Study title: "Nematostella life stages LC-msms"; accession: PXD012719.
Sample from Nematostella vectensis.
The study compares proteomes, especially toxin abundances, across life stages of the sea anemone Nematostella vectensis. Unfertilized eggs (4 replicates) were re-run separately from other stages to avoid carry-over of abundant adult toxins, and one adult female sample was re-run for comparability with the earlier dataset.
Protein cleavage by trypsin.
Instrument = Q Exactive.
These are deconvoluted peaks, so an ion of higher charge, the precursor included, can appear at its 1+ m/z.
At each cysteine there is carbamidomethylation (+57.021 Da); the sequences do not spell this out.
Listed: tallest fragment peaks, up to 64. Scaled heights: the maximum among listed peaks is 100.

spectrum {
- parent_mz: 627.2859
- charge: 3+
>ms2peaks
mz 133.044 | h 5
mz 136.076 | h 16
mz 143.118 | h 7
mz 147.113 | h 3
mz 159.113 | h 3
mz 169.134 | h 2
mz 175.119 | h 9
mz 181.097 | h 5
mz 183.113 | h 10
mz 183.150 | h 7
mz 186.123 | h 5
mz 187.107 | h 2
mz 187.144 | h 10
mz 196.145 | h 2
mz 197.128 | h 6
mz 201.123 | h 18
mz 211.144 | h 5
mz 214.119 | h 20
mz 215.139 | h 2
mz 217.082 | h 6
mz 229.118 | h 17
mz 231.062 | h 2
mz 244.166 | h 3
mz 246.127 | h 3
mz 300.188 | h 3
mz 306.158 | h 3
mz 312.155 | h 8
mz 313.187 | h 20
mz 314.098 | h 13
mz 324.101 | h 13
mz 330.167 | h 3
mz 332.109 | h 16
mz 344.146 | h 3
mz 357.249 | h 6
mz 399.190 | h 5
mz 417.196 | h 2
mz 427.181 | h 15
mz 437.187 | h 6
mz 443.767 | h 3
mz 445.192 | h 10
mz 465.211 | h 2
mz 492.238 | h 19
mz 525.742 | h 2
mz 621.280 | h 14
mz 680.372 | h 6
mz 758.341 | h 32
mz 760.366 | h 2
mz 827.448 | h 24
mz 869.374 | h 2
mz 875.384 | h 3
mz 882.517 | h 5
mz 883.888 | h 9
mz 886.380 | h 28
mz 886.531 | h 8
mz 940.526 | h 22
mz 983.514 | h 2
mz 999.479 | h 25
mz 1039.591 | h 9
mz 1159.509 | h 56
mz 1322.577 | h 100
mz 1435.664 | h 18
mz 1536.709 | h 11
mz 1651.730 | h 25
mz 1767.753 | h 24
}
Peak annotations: {"y9": 1322.58, "y8": 1159.51, "y5": 758.34, "y12": 1651.73, "y7": 999.48, "y3": 492.24, "a2": 201.12, "y10": 1435.66, "b2": 229.12, "Imm-Y": 136.08, "DDT internal": 332.11, "b4-H2O": 427.18, "y4": 621.28, "DDT-H2O internal": 314.10, "YC internal": 324.10, "y11": 1536.71, "b4": 445.19, "TI-CO internal": 187.14, "y1": 175.12, "y13++": 883.89, "DTI-H2O internal": 312.16, "DT internal": 217.08, "TI-H2O internal": 197.13, "IYC internal": 437.19, "Imm-C(cam)": 133.04, "b3": 344.15, "DTI internal": 330.17, "y2": 306.16, "a4": 417.20, "DD internal": 231.06, "TI internal": 215.14, "y6-NH3": 869.37}
Peptide matches:
* IDDTIYCIQHEWMR (99%)
Molecular formula: C82H122N22O25S2
Mass error: -1.8 ppm
Bonds covered: 12 of 13
Taxon: Nematostella vectensis
Observed mass: 1878.836 Da